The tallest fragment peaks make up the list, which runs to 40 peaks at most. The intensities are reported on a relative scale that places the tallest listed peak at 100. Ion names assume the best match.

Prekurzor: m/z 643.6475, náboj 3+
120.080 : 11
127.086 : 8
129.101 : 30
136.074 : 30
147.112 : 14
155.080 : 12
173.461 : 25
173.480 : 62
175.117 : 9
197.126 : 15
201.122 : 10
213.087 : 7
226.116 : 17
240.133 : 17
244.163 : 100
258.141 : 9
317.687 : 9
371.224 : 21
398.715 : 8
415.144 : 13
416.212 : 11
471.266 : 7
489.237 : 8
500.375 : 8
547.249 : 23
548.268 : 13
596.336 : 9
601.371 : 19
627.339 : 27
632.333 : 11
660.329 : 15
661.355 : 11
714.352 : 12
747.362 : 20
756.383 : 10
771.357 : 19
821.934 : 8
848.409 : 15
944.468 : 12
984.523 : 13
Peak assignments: {"147.112": "y1", "244.163": "y2", "416.212": "y4", "547.249": "y5", "660.329": "y6", "747.362": "y7", "848.409": "y8", "258.141": "b2", "371.224": "b3", "596.336": "b5", "129.101": "y1-H2O", "240.133": "b2-H2O", "415.144": "internal PSDD"}
Leading candidate: EKLPQPSDDATSLMGDPK (99%)
Molecular formula: C81H133N21O31S | Calculated mass: 1927.9197 Da | Precursor error: +0.5 ppm | Bond coverage: 10 of 17 | Precursor neutral mass: 1927.921 Da | Stretches of unproven order: E1-K2, P4-Q5, P6-A10, G15-D16

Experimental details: The origin of the sample is Labeo rohita. Conditions of this sample: material: intestine tissue; treatment: vehicle (PBS injection); time: 48 hours post infection. The protein sample was treated with trypsin for digestion. Instrument: Orbitrap Fusion (fragmentation by HCD).